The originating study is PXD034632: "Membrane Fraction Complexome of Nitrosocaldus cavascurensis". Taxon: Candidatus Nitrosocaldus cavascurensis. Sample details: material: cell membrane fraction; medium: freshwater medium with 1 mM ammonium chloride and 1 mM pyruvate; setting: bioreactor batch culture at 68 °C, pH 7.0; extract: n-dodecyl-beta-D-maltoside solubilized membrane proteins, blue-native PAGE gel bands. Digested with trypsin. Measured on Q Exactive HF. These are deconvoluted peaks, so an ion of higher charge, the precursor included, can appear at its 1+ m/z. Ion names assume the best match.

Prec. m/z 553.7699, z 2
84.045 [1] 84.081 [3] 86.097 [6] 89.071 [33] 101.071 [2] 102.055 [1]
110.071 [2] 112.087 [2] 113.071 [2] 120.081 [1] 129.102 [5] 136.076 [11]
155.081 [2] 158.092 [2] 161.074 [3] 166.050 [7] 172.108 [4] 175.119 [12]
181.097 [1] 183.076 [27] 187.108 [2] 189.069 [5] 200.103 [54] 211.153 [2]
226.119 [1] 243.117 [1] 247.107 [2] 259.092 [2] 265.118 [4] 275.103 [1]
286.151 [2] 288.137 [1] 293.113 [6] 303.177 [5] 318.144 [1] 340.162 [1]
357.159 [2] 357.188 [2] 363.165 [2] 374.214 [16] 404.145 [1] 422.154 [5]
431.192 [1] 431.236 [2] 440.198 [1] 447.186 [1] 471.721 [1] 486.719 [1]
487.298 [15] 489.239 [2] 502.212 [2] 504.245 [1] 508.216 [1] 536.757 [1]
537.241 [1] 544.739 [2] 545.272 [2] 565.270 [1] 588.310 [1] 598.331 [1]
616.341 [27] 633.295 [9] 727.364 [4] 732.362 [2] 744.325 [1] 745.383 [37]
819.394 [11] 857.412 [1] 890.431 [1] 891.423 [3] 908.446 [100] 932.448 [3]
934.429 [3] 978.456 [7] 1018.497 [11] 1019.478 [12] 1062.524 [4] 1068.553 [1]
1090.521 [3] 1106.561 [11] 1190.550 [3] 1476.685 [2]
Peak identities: y1 = 175.119 | y4 = 431.236 | y6 = 633.295 | y7 = 732.362 | y8 = 819.394 | b2 = 189.069 | b3 = 288.137 | y1-NH3 = 158.092 | b4-H2O = 357.159 | a2 = 161.074 | imm(R-NH3) = 112.087
Candidate: GMVSVSDANAR
How sure: fair
Neutral mass: 1105.525 Da